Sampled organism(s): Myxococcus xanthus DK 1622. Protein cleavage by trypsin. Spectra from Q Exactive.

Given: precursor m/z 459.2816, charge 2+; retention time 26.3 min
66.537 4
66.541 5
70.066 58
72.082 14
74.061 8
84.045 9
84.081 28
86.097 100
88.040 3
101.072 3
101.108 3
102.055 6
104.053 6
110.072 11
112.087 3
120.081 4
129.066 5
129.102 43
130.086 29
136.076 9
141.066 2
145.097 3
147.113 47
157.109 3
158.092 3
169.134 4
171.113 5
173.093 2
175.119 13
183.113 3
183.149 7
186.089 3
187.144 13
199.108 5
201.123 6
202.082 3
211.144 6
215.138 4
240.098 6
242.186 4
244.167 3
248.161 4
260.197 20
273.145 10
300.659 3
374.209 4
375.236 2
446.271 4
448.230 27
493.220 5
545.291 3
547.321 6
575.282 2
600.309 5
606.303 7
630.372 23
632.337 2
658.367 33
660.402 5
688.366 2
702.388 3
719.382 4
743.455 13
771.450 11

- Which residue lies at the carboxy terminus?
  The residue is lysine (K).

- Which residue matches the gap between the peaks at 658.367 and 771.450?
  Gap: 113.083 | Match: leucine or isoleucine (L/I) | Residue mass: 113.084

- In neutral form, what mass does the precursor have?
  Mass (neutral) 916.549 Da, computed as (m/z − 1.00728) × 2.

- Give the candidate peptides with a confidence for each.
  RGYAPILK
Estimated confidence: 98%

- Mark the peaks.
  70.066,immonium P
84.081,immonium K-NH3
86.097,immonium L/I
101.108,immonium K
112.087,immonium R-NH3
129.102,y1-H2O
130.086,y1-NH3
136.076,immonium Y
147.113,y1
183.149,int PI-CO
211.144,int PI
242.186,y2-H2O
260.197,y2
273.145,b5^2+
448.230,b4
630.372,a6
658.367,b6
743.455,a7
771.450,b7
Likely also present: EQLTASIR (2+), giving y1 175.119, y3 375.236, y4 446.271, y5 547.321, y6 660.402